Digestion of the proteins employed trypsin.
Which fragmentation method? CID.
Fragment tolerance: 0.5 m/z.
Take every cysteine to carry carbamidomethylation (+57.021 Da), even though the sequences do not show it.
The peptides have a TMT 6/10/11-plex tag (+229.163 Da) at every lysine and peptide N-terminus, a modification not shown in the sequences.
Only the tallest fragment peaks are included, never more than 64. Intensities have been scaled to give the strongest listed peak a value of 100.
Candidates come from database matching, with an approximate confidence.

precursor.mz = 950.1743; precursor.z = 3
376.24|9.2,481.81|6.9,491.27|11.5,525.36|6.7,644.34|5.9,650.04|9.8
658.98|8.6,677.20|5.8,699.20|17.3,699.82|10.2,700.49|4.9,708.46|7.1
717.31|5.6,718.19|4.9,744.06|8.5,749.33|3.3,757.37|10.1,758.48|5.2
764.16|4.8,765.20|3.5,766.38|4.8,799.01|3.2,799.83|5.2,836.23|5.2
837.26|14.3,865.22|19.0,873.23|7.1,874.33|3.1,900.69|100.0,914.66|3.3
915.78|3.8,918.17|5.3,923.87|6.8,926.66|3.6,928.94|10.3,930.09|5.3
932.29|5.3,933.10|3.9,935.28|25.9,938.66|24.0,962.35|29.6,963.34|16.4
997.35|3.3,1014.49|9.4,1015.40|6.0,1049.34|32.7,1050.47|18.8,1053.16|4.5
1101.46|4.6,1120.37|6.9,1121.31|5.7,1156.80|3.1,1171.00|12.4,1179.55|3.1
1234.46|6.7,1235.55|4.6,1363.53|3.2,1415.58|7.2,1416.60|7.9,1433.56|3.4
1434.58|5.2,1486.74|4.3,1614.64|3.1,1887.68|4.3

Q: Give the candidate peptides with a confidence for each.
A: VSEVIGTVSNTVAQNASPTSWDK
Reliability: 99%
Next best: none found

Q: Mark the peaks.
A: 376.24 = y1, 481.81 = y6(2+), 491.27 = y2, 525.36 = y7(2+), 644.34 = b4, 650.04 = b11-18(2+), 658.98 = b11(2+), 677.20 = y3, 699.20 = b12-18(2+), 717.31 = y11(2+), 744.06 = b13(2+), 757.37 = b5, 758.48 = b5 isotope, 764.16 = y4, 799.01 = b14-18(2+), 865.22 = y5 or b15(2+), 900.69 = b16(2+), 918.17 = y15(2+), 935.28 = b17-18(2+) or b17-17(2+), 962.35 = y6, 963.34 = y6 isotope, 1014.49 = b8, 1015.40 = b8 isotope, 1049.34 = y7, 1050.47 = y7 isotope, 1101.46 = b9, 1120.37 = y8, 1121.31 = y8 isotope, 1171.00 = b21-18(2+) or b21-17(2+), 1179.55 = b21(2+), 1234.46 = y9, 1235.55 = y9 isotope, 1416.60 = y11-17, 1433.56 = y11, 1486.74 = b13, 1614.64 = b14

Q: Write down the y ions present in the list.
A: y1, y2, y3, y4, y6, y7, y8, y9, y11 and y15.